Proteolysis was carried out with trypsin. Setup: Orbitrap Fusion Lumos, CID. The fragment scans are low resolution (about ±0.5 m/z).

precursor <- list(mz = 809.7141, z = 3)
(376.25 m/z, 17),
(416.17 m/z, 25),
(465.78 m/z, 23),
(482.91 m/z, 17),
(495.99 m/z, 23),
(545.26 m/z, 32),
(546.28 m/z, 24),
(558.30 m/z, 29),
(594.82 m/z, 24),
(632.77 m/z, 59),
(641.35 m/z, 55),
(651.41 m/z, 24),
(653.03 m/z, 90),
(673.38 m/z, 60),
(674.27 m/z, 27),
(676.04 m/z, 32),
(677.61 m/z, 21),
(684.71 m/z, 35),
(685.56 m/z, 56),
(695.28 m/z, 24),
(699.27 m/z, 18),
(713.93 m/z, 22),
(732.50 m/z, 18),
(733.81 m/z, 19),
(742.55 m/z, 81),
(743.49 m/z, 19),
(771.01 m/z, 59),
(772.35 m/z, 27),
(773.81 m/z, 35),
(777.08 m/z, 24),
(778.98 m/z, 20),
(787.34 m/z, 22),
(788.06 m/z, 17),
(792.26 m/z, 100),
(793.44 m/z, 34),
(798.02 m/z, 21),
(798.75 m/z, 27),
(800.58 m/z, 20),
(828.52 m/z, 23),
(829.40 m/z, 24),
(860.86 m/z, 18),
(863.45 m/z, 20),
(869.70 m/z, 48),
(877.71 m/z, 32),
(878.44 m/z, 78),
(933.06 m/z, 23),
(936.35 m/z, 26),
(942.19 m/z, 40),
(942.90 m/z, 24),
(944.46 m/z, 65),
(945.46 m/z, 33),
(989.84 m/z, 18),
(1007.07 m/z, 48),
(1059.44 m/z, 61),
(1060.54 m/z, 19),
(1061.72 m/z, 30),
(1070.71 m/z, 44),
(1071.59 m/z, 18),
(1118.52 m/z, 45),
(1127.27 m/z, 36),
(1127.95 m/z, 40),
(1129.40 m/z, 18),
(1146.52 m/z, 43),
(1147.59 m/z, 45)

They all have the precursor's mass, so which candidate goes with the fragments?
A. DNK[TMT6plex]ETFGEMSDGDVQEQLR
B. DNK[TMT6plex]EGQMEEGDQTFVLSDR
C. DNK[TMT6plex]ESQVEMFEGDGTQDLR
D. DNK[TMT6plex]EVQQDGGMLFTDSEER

The answer is A. The b and y ion matches total 18 for A, 4 for B, 7 for C and 3 for D.

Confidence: 99%
Assigned peaks: b11 2+ 742.55; y8 944.46; y9 1059.44; y5 673.38; b12 2+ 771.01; b9 2+ 641.35; b17 2+ 1070.71; y10 1146.52; b15 2+ 942.19; b18 2+ 1127.27; b10 2+ 684.71; y8 13C 945.46; y4 545.26; b14 2+ 877.71; y5 13C 674.27; y6 772.35; y3 416.17; b13 2+ 828.52; b15-H2O 2+ 933.06; y9 13C 1060.54; b4-NH3 699.27; y13 2+ 732.50; b6 2+ 482.91